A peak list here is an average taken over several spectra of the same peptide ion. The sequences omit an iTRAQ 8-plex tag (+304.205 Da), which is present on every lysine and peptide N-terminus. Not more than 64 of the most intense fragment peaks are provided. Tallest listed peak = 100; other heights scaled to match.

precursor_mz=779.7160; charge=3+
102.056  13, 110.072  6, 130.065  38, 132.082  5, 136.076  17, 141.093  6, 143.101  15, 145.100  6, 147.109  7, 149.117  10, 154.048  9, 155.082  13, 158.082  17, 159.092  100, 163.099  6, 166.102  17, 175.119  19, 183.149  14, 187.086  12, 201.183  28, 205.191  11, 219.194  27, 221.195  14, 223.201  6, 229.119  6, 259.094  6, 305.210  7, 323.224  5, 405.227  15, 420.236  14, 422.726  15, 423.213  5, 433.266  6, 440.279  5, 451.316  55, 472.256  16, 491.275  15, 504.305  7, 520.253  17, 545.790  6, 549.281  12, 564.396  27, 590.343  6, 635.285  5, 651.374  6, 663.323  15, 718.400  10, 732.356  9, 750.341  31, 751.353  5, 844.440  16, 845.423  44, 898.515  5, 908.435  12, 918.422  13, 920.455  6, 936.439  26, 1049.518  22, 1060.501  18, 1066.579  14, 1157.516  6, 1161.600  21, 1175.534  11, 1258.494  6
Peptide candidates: {"DENSWLIDGGTPIDDVMR": 0.99}
Mods: only the fixed ones | Formula: C93[13C]7H157N26[15N]O35S | Bond coverage: 13 of 17 | Source protein: Polyamine export protein (paeA, P0AE45) | Position in protein: 349-366 | Order taken from the database: G9-T11, P12-I13, V16-M17
Assigned peaks: 159.092 = imm W, 845.423 = y7+, 750.341 = b4+, 936.439 = b5+, 1049.518 = b6+, 175.119 = y1+, 1060.501 = y10+, 520.253 = y4+, 405.227 = y3+, 663.323 = b3+, 420.236 = b1+, 102.056 = imm E, 918.422 = b5-H2O+, 908.435 = a5+, 549.281 = b2+, 1175.534 = y11+, 732.356 = b4-H2O+, 305.210 = whole tag, 1157.516 = y11-H2O+, 751.353 = b4+ isotope, 635.285 = y5+, 423.213 = y7++

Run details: Species: Escherichia coli. The data were collected using HCD fragmentation.